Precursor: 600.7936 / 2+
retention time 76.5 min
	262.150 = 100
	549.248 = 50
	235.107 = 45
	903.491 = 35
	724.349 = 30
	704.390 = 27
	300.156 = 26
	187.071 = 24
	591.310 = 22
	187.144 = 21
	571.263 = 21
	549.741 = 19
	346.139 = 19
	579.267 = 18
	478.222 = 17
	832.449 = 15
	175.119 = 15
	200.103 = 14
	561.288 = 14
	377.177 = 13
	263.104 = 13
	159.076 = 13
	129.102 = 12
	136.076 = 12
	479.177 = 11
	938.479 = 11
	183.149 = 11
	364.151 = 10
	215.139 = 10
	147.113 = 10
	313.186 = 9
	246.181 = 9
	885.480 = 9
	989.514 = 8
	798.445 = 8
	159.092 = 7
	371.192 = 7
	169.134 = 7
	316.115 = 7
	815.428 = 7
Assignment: DFTIYGEEVK (99%)
Modified residues: none | Chemical formula: C55H81N11O19 | Matched intensity: 28% | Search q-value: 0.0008 | Protein match: Urease subunit alpha (ureC, Q1LPS9) | Protein positions: 36-45 | Organism: Cupriavidus metallidurans | Residues whose order the peaks leave open: D1-F2, G6-E8
Interpreted peaks: {"129.102": "y1-H2O", "136.076": "immonium Y", "147.113": "y1", "235.107": "a2", "246.181": "y2", "263.104": "b2", "316.115": "GEE internal", "346.139": "b3-H2O", "364.151": "b3", "479.177": "YGEE internal", "561.288": "y5", "724.349": "y6", "938.479": "y8"}

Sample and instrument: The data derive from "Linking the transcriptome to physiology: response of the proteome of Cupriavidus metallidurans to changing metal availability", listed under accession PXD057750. Source species: Cupriavidus metallidurans CH34. Recorded for this sample: medium: Tris-buffered mineral salt medium with sodium gluconate. The protease here was trypsin. Instrument: Orbitrap Exploris 480; fragmentation: HCD.